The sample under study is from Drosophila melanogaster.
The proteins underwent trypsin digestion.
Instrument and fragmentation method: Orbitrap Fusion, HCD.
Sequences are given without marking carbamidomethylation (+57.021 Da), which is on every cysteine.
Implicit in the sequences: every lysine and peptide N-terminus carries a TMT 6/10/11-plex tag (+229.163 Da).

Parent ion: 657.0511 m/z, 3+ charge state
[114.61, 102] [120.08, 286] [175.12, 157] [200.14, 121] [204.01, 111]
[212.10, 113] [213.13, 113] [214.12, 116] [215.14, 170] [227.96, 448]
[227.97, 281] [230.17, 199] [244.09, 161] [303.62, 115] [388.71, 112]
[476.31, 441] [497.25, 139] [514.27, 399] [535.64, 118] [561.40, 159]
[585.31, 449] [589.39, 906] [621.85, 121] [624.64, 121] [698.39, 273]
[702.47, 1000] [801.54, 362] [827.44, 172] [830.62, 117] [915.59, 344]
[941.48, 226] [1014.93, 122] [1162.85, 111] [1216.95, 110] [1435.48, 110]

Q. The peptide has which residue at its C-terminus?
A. Arginine, symbol R.

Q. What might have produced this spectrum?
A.
  VFLIVNLNEIAPNGAR: 99%

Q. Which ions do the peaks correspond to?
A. 120.08 = immonium F, 175.12 = y(1), 212.10 = internal PN, 214.12 = internal VN, 230.17 = cleaved tag, 244.09 = internal NE, 476.31 = b(2), 497.25 = y(5)-NH3, 514.27 = y(5), 561.40 = a(3), 585.31 = y(6), 589.39 = b(3), 698.39 = y(7), 702.47 = b(4), 801.54 = b(5), 827.44 = y(8), 915.59 = b(6), 941.48 = y(9)

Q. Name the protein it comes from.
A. LD31235p (TORIP, Q9VW40), residues 217 to 232.